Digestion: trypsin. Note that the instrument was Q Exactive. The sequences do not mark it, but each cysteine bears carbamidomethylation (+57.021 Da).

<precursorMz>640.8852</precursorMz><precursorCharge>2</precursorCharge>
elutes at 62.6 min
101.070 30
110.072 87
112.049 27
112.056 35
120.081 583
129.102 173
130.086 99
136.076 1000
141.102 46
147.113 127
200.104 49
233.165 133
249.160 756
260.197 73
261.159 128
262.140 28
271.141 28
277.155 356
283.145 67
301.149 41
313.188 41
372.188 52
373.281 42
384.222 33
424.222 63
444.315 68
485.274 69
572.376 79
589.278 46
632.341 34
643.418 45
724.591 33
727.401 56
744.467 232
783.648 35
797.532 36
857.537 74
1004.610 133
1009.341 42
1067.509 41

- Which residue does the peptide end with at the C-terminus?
  K (lysine).

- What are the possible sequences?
  LYFLTAQALLK (confidence 99%)

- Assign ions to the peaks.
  {"y1 +K": 147.113, "y2 +L": 260.197, "y3 +L": 373.281, "y4 +A": 444.315, "y5 +Q": 572.376, "y6 +A": 643.418, "y7 +T": 744.467, "y8 +L": 857.537, "y9 +F": 1004.610, "b2 +LY": 277.155, "b3 +F": 424.222, "y1-H2O": 129.102, "y1-NH3": 130.086, "a2": 249.160, "internal AQ": 200.104, "internal FL-CO": 233.165, "internal FL": 261.159, "internal AQA": 271.141, "internal TAQ": 301.149, "internal QAL": 313.188, "internal TAQA": 372.188, "internal AQAL": 384.222, "immonium Q": 101.070, "immonium F": 120.081, "immonium Y": 136.076}

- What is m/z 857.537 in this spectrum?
  Identity of m/z 857.537: y8 - the last 8 residues (LTAQALLK), charge 1+.

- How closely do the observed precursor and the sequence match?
  Error +1.4 ppm vs. calculated m/z 640.8843.

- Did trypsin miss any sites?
  Count: 0.